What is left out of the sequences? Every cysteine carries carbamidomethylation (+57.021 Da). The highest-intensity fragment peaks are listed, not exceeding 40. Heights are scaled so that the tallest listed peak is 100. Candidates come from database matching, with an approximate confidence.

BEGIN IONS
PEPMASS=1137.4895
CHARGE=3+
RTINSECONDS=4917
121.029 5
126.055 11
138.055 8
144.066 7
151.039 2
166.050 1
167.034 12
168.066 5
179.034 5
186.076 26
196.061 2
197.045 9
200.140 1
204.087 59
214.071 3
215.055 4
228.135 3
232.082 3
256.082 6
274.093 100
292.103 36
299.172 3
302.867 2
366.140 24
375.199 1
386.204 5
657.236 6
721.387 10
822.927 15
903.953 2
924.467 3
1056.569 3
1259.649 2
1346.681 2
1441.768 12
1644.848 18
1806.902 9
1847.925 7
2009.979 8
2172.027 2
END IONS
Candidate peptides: unidentified

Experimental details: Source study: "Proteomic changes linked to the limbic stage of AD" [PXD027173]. The analysed material came from Homo sapiens. Conditions of this sample: material: brain tissue, entorhinal cortex; clinical group: Alzheimer's disease (Braak stage III-IV); extract: Fe(III)-IMAC phosphopeptide enrichment. Enzyme used for proteolysis: trypsin. Spectra were recorded on Q Exactive HF using HCD fragmentation.